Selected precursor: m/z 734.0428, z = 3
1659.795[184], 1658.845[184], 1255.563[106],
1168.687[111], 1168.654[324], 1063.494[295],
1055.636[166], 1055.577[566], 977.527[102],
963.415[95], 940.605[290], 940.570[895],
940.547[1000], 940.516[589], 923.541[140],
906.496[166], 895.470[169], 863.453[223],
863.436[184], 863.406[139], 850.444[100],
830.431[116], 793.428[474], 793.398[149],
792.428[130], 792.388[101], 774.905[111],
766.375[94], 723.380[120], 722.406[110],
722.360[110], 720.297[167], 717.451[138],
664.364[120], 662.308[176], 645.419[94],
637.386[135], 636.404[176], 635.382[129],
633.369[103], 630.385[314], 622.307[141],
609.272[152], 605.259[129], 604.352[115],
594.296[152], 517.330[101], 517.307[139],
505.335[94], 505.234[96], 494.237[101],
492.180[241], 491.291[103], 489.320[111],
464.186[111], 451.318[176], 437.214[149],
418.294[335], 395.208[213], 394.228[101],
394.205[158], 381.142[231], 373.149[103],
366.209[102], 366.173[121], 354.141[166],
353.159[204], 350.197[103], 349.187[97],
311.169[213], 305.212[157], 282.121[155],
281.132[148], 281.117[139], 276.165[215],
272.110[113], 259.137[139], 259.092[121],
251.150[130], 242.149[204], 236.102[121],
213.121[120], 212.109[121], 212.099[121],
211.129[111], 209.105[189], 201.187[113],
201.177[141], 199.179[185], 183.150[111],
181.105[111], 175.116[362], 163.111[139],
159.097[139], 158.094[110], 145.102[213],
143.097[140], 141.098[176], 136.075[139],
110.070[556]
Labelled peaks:
175.116	y1
276.165	y2
793.428	y7
906.496	y8
977.527	y9
792.388	b4
863.436	b5
158.094	y1-NH3
259.137	y2-NH3
1063.494	b7-H2O
305.212	intact tag
Call: [+304.2054]-EETQAMSAAALAGLFETR [probable]
Monoisotopic mass: 2199.1148 Da
Explained intensity: 13%
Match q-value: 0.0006
Neutral mass: 2199.107 Da

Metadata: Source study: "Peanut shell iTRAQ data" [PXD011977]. Derived from Arachis hypogaea. The sample: run type: fraction series; material: shell; extract: high-pH reversed-phase peptide fraction; itraq channels: mixed treatment conditions. Digested with trypsin. The data come from TripleTOF 5600.